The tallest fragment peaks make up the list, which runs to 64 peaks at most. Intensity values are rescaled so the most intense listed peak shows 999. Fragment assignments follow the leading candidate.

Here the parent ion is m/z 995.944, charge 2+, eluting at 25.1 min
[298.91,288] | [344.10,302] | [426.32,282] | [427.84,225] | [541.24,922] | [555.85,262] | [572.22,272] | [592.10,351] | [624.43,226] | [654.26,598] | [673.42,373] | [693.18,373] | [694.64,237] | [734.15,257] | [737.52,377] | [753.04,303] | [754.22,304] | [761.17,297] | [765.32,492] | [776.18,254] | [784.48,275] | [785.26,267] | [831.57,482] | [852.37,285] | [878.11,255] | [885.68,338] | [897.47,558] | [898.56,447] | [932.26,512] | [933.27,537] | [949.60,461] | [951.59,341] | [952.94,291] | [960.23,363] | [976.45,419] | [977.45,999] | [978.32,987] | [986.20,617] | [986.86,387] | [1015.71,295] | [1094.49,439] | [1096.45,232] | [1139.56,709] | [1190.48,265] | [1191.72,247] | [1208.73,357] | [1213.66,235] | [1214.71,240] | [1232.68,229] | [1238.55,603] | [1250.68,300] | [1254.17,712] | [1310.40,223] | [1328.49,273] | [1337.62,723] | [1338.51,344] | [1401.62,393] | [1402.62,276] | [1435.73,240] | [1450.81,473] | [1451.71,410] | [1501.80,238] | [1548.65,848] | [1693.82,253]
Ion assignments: 541.24 (y4), 1548.65 (y12), 1337.62 (b11), 1139.56 (y9), 654.26 (y5), 897.47 (y7), 831.57 (y13 2+), 1450.81 (b12), 1094.49 (b9), 1451.71 (b12 isotope), 1401.62 (y11), 986.86 (parent-H2O 2+), 737.52 (b6), 1208.73 (b10), 1338.51 (b11 isotope), 852.37 (b7), 426.32 (y3), 1402.62 (y11 isotope), 572.22 (b5-H2O), 1190.48 (b10-H2O), 1693.82 (b14)
Plausible peptides:
#1 VTELFM[+15.9949]DNKNELDQC[+47.9847]K (fairly confident)
Modifications: oxidation on M6 and trioxidation on C15; Monoisotopic mass: 1989.8660 Da; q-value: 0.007; Protein match: Kinesin-like protein KIF11 (KIF11, P52732); Species: Homo sapiens

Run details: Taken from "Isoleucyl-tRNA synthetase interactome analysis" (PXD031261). Origin (species): Homo sapiens. Recorded for this sample: strain: HEK293T; material: cells; extract: anti-Flag affinity purification eluate, in-gel tryptic digest. Protease: trypsin. Mass spectrometer Orbitrap Fusion Lumos, fragmentation CID. Fragments were measured at unit resolution, so match them within 0.5 m/z.